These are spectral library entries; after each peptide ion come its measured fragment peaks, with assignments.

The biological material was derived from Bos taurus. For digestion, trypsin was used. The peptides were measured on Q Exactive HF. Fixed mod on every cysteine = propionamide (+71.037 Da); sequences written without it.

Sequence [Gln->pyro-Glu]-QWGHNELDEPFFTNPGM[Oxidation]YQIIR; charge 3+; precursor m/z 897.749
201.124 (17)
216.098 (14)
217.134 (18)
227.102 (11)
231.115 (7)
242.149 (7)
244.093 (51)
245.129 (15)
249.123 (12)
260.197 (10)
288.203 (12) <y(2)>
303.569 (10)
316.151 (8)
342.131 (10) <internal DEP>
391.161 (98)
401.284 (8) <y(3)>
430.303 (17)
465.263 (12) <y(8)-CH4SO^2>
470.332 (12)
475.233 (8)
476.258 (8)
489.270 (8)
492.203 (12) <b(4)>
497.178 (10)
497.264 (44) <y(8)^2>
504.249 (8)
529.353 (11) <y(4)>
537.258 (13)
589.265 (8)
593.272 (20)
679.281 (9)
692.408 (14) <y(5)>
735.276 (22) <b(6)>
738.883 (8)
832.471 (8) <y(7)-CH4SO>
839.440 (11) <y(6)>
848.366 (24) <b(7)>
888.463 (9)
889.932 (8)
929.517 (51) <y(8)-CH4SO>
963.387 (31) <b(8)>
977.518 (19)
984.573 (60)
993.516 (82) <y(8)>
1035.552 (8)
1043.559 (13) <y(9)-CH4SO>
1064.445 (9) <a(9)>
1074.435 (8) <b(9)-H2O>
1075.413 (7) <b(9)-NH3>
1092.432 (100) <b(9)>
1097.656 (25)
1107.559 (11) <y(9)>
1108.548 (15)
1118.539 (8)
1144.593 (12)
1208.611 (15) <y(10)>
1209.596 (8)
1244.691 (20)
1290.698 (86)
1308.560 (12) <a(11)>
1336.551 (39) <b(11)>
1338.571 (9)
1407.656 (8)
1699.726 (9)
Match probability: 99%

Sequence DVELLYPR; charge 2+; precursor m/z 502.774
70.066 (10) <imm P>
72.081 (28) <imm V>
80.527 (4)
84.045 (6) <imm E-H2O>
86.097 (69) <imm L/I>
101.071 (6)
102.056 (8) <imm E>
116.071 (6)
120.081 (13)
129.102 (13)
136.076 (12) <imm Y>
145.098 (8)
156.206 (6)
167.056 (5)
173.092 (8)
175.119 (19) <y(1)>
187.089 (4)
187.108 (100) <a(2)>
187.144 (16)
197.128 (5)
199.180 (10)
215.102 (39) <b(2)>
215.139 (13)
249.159 (9) <internal LY-CO>
255.145 (5) <y(2)-NH3>
261.158 (6)
272.172 (27) <y(2)>
277.154 (16) <internal LY>
299.062 (19)
303.561 (11)
310.100 (5)
344.145 (18) <b(3)>
344.977 (6)
359.032 (5)
386.170 (6)
400.909 (5)
405.016 (5)
435.236 (32) <y(3)>
457.230 (8) <b(4)>
548.317 (28) <y(4)>
585.238 (5)
607.354 (13)
661.398 (21) <y(5)>
720.440 (10)
743.456 (9)
790.449 (36) <y(6)>
791.442 (11)
Match probability: 99%

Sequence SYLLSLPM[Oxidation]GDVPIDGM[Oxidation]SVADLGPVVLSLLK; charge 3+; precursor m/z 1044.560
223.108 (13) <a(2)>
245.095 (9) <internal PM[Oxidation]>
251.104 (30) <b(2)>
260.198 (8) <y(2)>
296.197 (10) <internal PVV>
303.549 (9)
303.583 (13)
320.090 (16) <internal M[Oxidation]GD>
346.176 (9) <b(3)-H2O>
364.185 (47) <b(3)>
415.199 (17) <internal LPM[Oxidation]G>
417.142 (31) <internal PM[Oxidation]GD>
433.207 (26)
434.215 (9)
452.214 (18)
460.311 (21) <y(4)>
477.266 (10) <b(4)>
488.220 (9)
516.212 (54) <internal PM[Oxidation]GDV>
528.283 (17)
530.226 (13) <internal PIDGM[Oxidation]>
546.292 (65) <b(5)-H2O>
564.305 (14) <b(5)>
573.394 (23) <y(5)>
599.248 (11)
617.257 (7) <internal PIDGM[Oxidation]S>
641.370 (9)
649.404 (8)
659.377 (22) <b(6)-H2O>
662.350 (9)
672.466 (9) <y(6)>
677.382 (10) <b(6)>
698.317 (21)
716.334 (13)
726.350 (24)
841.365 (10)
868.587 (58) <y(8)>
902.393 (23)
925.607 (100) <y(9)>
962.049 (7)
970.535 (28) <y(19)^2>
971.037 (47) <y(19)^2 iso1>
972.057 (11)
1038.699 (29) <y(10)>
1039.688 (18)
1061.501 (8)
1095.551 (9)
1153.736 (35) <y(11)>
1154.725 (26)
1174.587 (14) <b(11)-H2O>
1192.585 (23) <b(11)>
1196.639 (23)
1213.521 (7)
1224.754 (88) <y(12)>
1228.160 (15) <y(24)^2>
1228.630 (23)
1229.651 (9)
1410.838 (8) <y(14)>
1417.612 (8)
1418.602 (9)
1729.946 (10) <y(17)>
1877.054 (8)
1940.061 (10) <y(19)>
3138.773 (7)
Match probability: 99%

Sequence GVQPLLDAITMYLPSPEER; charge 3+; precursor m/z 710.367
147.113 (4)
157.097 (12) <b(2)>
169.133 (4)
171.112 (3)
175.119 (11) <y(1)>
183.113 (9)
183.149 (7) <internal PL-CO>
185.092 (4) <internal PS>
185.129 (6) <internal AI>
197.128 (5) <internal IT-H2O>
200.139 (4)
201.123 (5) <internal LD-CO>
211.144 (8) <internal PL>
212.956 (8)
212.979 (7)
215.139 (4) <internal IT>
227.175 (4) <internal LL>
229.117 (4) <internal LD>
249.160 (5)
273.081 (3)
285.155 (9) <b(3)>
299.666 (3)
300.153 (5) <internal LDA>
301.186 (5)
304.161 (8) <y(2)>
342.207 (3)
357.674 (6) <y(6)^2>
358.171 (3)
396.220 (3)
439.253 (6) <internal PLLD>
479.257 (6)
484.213 (4)
510.296 (3)
530.260 (11) <y(4)>
557.313 (3)
588.334 (5)
617.285 (6) <y(5)>
626.404 (4)
648.336 (7)
655.375 (5)
661.987 (5)
685.357 (5)
703.380 (4)
706.406 (5)
707.104 (3)
714.339 (100) <y(6)>
719.373 (6)
725.394 (5)
731.356 (5)
754.461 (6)
777.420 (6) <b(8)-NH3>
794.426 (5)
827.420 (14) <y(7)>
870.478 (4)
931.470 (5)
990.489 (18) <y(8)>
1051.539 (5)
1121.540 (7) <y(9)>
1222.568 (13) <y(10)>
Match probability: 99%

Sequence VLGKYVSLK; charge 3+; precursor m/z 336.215
70.066 (28)
72.081 (94) <imm V>
84.045 (7)
84.081 (25) <imm K-NH3>
86.097 (100) <imm L/I>
97.473 (5)
110.071 (15)
120.081 (23)
129.102 (62) <y(1)-H2O>
130.086 (19) <y(1)-NH3>
136.076 (12) <imm Y>
141.223 (4)
143.118 (22) <internal LG-CO>
147.113 (28) <y(1)>
169.097 (6)
171.113 (7) <internal LG>
173.128 (5)
175.118 (15)
177.102 (34)
183.113 (4)
185.164 (15) <a(2)>
186.124 (14) <internal GK>
211.803 (4)
212.956 (4)
212.976 (9)
213.160 (5) <b(2)>
231.113 (4)
249.159 (5)
260.197 (9) <y(2)>
287.649 (7)
347.227 (10) <y(3)>
387.269 (6)
394.243 (6)
395.228 (9)
397.739 (15) <y(7)^2>
397.792 (4)
404.318 (4)
444.316 (7)
446.294 (5) <y(4)>
454.284 (10) <y(8)^2>
466.240 (22)
501.314 (17)
558.282 (5)
574.295 (9)
597.262 (5)
609.356 (27) <y(5)>
759.697 (4)
794.471 (5) <y(7)>
Match probability: 99%

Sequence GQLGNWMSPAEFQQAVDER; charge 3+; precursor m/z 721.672
159.092 (20) <imm W>
169.061 (13) <b(2)-NH3>
169.097 (21) <internal PA>
173.128 (59)
175.119 (31) <y(1)>
186.087 (39) <b(2)>
201.123 (80)
204.135 (8)
221.092 (11)
233.165 (14)
249.160 (21)
250.519 (8)
256.129 (8) <internal SPA>
259.109 (11)
269.186 (9)
275.951 (7)
276.135 (14) <internal FQ>
298.138 (30) <internal PAE>
299.171 (9) <b(3)>
303.580 (12)
304.161 (100) <y(2)>
314.206 (49)
334.176 (18)
346.177 (16)
351.206 (17)
385.172 (11) <internal SPAE>
419.187 (38) <y(3)>
518.257 (31) <y(4)>
557.794 (14)
589.292 (89) <y(5)>
594.321 (24)
623.270 (8)
639.285 (10) <b(6)-NH3>
645.313 (16) <y(11)^2>
658.296 (10)
688.826 (9) <y(12)^2>
698.992 (10)
699.352 (9) <y(6)-H2O>
700.323 (21) <y(6)-NH3>
708.364 (9)
709.343 (9)
717.350 (67) <y(6)>
766.374 (56)
770.324 (20) <b(7)-NH3>
811.372 (8)
827.399 (9) <y(7)-H2O>
828.387 (17) <y(7)-NH3>
845.408 (33) <y(7)>
857.365 (12) <b(8)-NH3>
874.394 (11) <b(8)>
879.466 (34)
880.442 (14)
934.422 (12)
940.559 (11)
958.455 (9)
961.506 (49)
966.488 (75)
992.476 (38) <y(8)>
1109.543 (9)
1121.515 (18) <y(9)>
1126.510 (10)
1129.559 (52)
1242.648 (11)
1289.589 (14) <y(11)>
Match probability: 99%